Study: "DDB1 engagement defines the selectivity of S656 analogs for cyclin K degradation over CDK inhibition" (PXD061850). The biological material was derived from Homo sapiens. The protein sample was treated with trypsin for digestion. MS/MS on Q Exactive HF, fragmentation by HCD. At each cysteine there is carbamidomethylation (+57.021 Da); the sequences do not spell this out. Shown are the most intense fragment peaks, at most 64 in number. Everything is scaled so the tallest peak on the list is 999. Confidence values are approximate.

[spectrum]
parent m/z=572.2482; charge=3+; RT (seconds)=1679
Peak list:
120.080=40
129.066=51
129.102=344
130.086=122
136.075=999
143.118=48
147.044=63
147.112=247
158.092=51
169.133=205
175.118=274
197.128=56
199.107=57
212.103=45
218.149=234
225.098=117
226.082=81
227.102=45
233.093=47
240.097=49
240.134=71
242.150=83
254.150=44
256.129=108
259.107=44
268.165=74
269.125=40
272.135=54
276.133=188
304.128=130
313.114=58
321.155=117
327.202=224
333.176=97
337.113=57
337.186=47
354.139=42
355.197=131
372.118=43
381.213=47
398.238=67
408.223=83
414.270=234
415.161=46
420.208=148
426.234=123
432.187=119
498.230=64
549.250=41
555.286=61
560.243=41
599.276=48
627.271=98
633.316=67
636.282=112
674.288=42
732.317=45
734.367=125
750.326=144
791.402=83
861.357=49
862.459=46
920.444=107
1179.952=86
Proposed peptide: (+26)-NYQQNYQNSESGEK
ID confidence: 85%
Alternatives: something else (15%)
Mods: an acetaldehyde adduct on the N-terminus | Theoretical neutral mass: 1713.7231 Da | Precursor error: -0.2 ppm | Matched intensity: 42% | From protein: Y-box-binding protein 1 (YBX1, P67809) | Precursor neutral mass: 1713.723 Da | Residues the ladder does not order: N1-Y2, Y6-Q7, G12-E13
Assignments:
129.102	y1-H2O
130.086	y1-NH3
136.075	imm(Y)
147.112	y1
276.133	a2
304.128	b2
333.176	y3
415.161	b3-NH3
420.208	y4
432.187	b3
549.250	y5
560.243	b4
636.282	y6
674.288	b5
732.317	y7-H2O
750.326	y7
861.357	y8-NH3